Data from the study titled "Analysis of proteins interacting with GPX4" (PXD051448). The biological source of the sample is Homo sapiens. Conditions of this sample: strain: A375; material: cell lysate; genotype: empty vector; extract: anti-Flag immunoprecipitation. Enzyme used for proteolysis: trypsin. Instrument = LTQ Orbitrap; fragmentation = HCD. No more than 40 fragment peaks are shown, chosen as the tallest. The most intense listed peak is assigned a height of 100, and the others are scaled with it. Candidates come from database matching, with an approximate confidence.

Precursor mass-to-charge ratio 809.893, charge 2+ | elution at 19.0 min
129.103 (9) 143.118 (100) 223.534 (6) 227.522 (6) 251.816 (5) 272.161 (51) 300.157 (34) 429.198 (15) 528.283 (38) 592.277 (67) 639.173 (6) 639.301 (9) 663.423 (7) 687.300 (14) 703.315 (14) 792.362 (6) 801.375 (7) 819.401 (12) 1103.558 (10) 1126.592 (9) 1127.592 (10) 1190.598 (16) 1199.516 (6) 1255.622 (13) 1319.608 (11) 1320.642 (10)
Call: (+57.02)-LEESGGGLVQP(+15.99)GGSMK
Estimated confidence: 20%
Runners-up: (+57.02)-LEESGGGLVQPGGSM(+15.99)K - 15%
Precursor neutral mass: 1617.771 Da
Assigned peaks for the first candidate:
m/z 129.103: y1-H2O
m/z 143.118: a1
m/z 272.161: a2
m/z 300.157: b2
m/z 429.198: b3
m/z 592.277: y6
m/z 687.300: b7
m/z 703.315: y7-NH3
m/z 801.375: precursor-NH3++
m/z 819.401: y8
m/z 1103.558: y12
m/z 1190.598: y13
m/z 1319.608: y14